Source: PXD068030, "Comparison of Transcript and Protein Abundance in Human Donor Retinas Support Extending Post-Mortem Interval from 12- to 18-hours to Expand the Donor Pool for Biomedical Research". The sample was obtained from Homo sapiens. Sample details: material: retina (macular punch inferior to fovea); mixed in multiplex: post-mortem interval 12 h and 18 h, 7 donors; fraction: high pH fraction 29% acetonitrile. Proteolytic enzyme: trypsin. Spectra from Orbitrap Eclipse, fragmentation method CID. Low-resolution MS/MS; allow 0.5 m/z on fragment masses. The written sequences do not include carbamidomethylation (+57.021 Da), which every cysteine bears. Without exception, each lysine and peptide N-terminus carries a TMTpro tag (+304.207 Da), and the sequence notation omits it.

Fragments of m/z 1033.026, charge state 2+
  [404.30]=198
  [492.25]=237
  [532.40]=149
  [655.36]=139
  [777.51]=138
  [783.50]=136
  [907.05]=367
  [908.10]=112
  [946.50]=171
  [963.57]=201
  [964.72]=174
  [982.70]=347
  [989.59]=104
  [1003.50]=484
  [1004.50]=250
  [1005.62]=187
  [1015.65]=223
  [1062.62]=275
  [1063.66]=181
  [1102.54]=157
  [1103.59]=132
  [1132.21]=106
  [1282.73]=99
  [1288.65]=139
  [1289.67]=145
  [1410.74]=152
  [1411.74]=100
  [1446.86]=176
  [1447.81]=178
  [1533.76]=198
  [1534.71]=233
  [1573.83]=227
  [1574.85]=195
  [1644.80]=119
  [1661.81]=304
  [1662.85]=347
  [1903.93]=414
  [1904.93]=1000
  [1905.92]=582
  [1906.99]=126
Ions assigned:
492.25,y4
655.36,y5
783.50,y6
1003.50,y8
1102.54,y9
1288.65,y10
1446.86,y12
1533.76,y13
1661.81,y14
404.30,b1
532.40,b2
777.51,b5
963.57,b6
1062.62,b7
1282.73,b9
1410.74,b10
1573.83,b11
1644.80,y14-NH3
946.50,y7 or b6-NH3
1004.50,y8 13C
1063.66,b7 13C
1103.59,y9 13C
1411.74,b10 13C
1447.81,y12 13C
1534.71,y13 13C
1574.85,b11 13C
1662.85,y14 13C
Suggested sequence: VQSGTWVGYQYPGYR
Posterior probability: 99%
Backbone bonds with an ion: 9 of 14 | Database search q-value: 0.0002 | Taxon: Homo sapiens | Stretches of unproven order: G4-T5, G8-Y9, P12-R15